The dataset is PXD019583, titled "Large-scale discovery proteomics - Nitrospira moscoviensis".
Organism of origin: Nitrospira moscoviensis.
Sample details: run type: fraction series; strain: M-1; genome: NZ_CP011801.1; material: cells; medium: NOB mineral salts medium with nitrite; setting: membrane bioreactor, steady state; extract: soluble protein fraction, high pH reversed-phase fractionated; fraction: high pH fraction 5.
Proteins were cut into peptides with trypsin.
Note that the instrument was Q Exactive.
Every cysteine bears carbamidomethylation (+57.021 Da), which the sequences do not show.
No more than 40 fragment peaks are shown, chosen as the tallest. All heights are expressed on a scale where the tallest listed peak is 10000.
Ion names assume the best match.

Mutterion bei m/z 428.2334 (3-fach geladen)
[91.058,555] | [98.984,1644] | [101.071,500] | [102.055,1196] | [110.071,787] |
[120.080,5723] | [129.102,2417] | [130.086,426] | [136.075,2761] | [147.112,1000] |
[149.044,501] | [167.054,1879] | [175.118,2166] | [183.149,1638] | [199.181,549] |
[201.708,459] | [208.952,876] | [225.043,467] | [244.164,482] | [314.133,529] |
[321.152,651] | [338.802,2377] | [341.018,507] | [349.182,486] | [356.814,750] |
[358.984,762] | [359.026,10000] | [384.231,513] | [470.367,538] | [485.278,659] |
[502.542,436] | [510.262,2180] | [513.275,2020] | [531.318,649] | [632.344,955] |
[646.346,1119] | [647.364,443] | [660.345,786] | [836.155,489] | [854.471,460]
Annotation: 175.12 y1 +R; 510.26 y4 +TAY; 384.23 b4; 513.28 b5 +E; 660.35 b6 +F; 321.15 y2-NH3; 120.08 b2-NH3++; 485.28 a5; 632.34 a6; 102.06 imm. E; 136.08 imm. Y
Match: RVGAEFLTAYR (confidence 99%)
Elemental formula: C58H91N17O16
Precursor error: -3.6 ppm
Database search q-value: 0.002
Observed mass: 1281.678 Da
Stretches of unproven order: R1-A4, T8-Y10